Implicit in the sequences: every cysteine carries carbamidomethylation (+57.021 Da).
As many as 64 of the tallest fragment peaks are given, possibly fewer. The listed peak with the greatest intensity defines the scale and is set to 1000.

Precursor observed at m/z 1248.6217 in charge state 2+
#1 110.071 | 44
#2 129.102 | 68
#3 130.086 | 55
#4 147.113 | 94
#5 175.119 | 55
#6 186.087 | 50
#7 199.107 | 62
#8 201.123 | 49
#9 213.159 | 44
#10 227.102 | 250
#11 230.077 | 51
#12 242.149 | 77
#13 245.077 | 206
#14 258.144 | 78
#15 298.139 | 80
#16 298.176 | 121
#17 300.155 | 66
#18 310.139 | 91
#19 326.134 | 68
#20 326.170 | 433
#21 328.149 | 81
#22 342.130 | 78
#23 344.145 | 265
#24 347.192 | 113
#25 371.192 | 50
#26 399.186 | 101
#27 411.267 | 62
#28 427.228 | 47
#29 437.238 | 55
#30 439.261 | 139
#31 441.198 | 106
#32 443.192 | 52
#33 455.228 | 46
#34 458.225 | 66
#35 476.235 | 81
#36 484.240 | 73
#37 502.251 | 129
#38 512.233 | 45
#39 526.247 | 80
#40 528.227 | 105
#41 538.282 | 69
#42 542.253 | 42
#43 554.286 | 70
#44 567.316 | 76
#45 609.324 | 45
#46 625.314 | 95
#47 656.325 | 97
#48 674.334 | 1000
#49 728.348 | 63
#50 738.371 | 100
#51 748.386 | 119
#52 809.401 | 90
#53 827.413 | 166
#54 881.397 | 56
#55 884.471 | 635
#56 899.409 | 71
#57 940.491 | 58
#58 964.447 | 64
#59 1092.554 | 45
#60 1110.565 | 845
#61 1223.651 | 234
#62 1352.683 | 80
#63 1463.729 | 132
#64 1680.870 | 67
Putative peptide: EDVLSSGQTVQELPEPLPTEAEK
Estimated probability: 99%
Also possible: -
PTMs: none
Molecular formula: C107H174N26O42
Calculated monoisotopic mass: 2495.2279 Da
Cleavages seen: 11 of 22
Protein's organism: Spodoptera frugiperda
Fragment matches:
#1 110.071 | 44 unknown
#2 129.102 | 68 y1-H2O
#3 130.086 | 55 y1-NH3
#4 147.113 | 94 y1
#5 175.119 | 55 unknown
#6 186.087 | 50 internal GQ
#7 199.107 | 62 internal PT
#8 201.123 | 49 internal LS
#9 213.159 | 44 internal VL
#10 227.102 | 250 internal PE
#11 230.077 | 51 unknown
#12 242.149 | 77 unknown
#13 245.077 | 206 b2
#14 258.144 | 78 y2-H2O
#15 298.139 | 80 unknown
#16 298.176 | 121 unknown
#17 300.155 | 66 unknown
#18 310.139 | 91 internal PTE-H2O
#19 326.134 | 68 b3-H2O
#20 326.170 | 433 unknown
#21 328.149 | 81 internal PTE
#22 342.130 | 78 unknown
#23 344.145 | 265 b3
#24 347.192 | 113 y3
#25 371.192 | 50 internal QEL
#26 399.186 | 101 internal PTEA
#27 411.267 | 62 unknown
#28 427.228 | 47 unknown
#29 437.238 | 55 internal LPEP
#30 439.261 | 139 unknown
#31 441.198 | 106 unknown
#32 443.192 | 52 unknown
#33 455.228 | 46 unknown
#34 458.225 | 66 y4-H2O
#35 476.235 | 81 y4
#36 484.240 | 73 unknown
#37 502.251 | 129 unknown
#38 512.233 | 45 unknown
#39 526.247 | 80 b5-H2O
#40 528.227 | 105 internal PTEAE
#41 538.282 | 69 unknown
#42 542.253 | 42 unknown
#43 554.286 | 70 unknown
#44 567.316 | 76 unknown
#45 609.324 | 45 internal PLPTEA
#46 625.314 | 95 unknown
#47 656.325 | 97 y6-H2O
#48 674.334 | 1000 y6
#49 728.348 | 63 unknown
#50 738.371 | 100 unknown
#51 748.386 | 119 unknown
#52 809.401 | 90 unknown
#53 827.413 | 166 unknown
#54 881.397 | 56 unknown
#55 884.471 | 635 y8
#56 899.409 | 71 b9-H2O
#57 940.491 | 58 unknown
#58 964.447 | 64 unknown
#59 1092.554 | 45 y10-H2O
#60 1110.565 | 845 y10
#61 1223.651 | 234 y11
#62 1352.683 | 80 y12
#63 1463.729 | 132 y13-NH3
#64 1680.870 | 67 y15

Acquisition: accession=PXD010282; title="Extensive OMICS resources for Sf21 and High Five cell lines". Species in the dataset: Spodoptera frugiperda and Trichoplusia ni. Experimental condition: strain: Sf21; material: cells; extract: tryptic peptides, high pH reversed-phase prefractionated; method: MaxQuant Andromeda peak list, HCD FTMS. Digested with trypsin. Fragments with a clear isotope pattern were recalculated as singly charged ions.